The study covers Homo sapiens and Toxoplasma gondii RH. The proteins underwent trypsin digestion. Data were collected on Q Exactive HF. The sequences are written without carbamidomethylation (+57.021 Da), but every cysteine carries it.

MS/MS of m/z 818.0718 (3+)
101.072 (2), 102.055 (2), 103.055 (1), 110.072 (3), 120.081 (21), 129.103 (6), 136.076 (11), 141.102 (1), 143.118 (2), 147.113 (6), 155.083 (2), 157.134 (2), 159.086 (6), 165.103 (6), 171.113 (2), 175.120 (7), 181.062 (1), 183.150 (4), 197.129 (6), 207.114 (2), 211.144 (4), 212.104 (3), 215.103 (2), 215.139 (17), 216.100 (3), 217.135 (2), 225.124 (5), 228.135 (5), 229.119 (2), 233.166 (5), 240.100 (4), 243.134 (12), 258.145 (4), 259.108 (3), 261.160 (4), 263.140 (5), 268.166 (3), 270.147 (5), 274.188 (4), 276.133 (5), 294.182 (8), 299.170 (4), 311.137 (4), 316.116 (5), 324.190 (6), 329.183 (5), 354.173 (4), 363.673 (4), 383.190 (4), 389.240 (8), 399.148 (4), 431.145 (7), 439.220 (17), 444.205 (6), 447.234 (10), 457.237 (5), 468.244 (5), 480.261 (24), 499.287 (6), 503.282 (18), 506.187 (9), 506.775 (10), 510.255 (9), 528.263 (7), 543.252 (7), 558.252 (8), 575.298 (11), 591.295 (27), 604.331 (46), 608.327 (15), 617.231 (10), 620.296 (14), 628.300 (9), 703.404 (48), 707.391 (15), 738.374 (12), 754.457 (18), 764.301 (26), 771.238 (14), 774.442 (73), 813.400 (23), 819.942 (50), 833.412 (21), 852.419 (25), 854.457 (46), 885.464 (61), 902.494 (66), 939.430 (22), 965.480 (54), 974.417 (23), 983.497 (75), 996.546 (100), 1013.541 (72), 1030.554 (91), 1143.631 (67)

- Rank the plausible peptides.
  1. ELVDAEDTTYTALQQAVTNLEK	highly likely

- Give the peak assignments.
  1030.554 (y9); 774.442 (y7); 1013.541 (y9-17); 1143.631 (y10); 902.494 (y8); 885.464 (y8-17); 703.404 (y6); 604.331 (y5); 974.417 (b9); 503.282 (y4); 439.220 (b4-18); 215.139 (a2); 243.134 (b2); 136.076 (imm(Y)); 506.775 (y9-18^2); 510.255 (b5-18); 389.240 (y3); 528.263 (b5); 431.145 (DAED internal); 129.103 (y1-18); 324.190 (b3-18); 147.113 (y1); 457.237 (b4); 316.116 (DAE internal); 225.124 (b2-18); 329.183 (TNL internal); 228.135 (NL internal); 258.145 (y2-18); 299.170 (QAV internal); 216.100 (TN internal); 215.103 (VD internal); 143.118 (AV-28 internal); 101.072 (imm(Q)); 102.055 (a1); 171.113 (AV internal)
Looks chimeric with: FQDNFEFVQWFK (2+, m/z 817.89): 276.133 (b2); 294.182 (y2); 480.261 (y3); 707.391 (y5); 854.457 (y6); 983.497 (y7)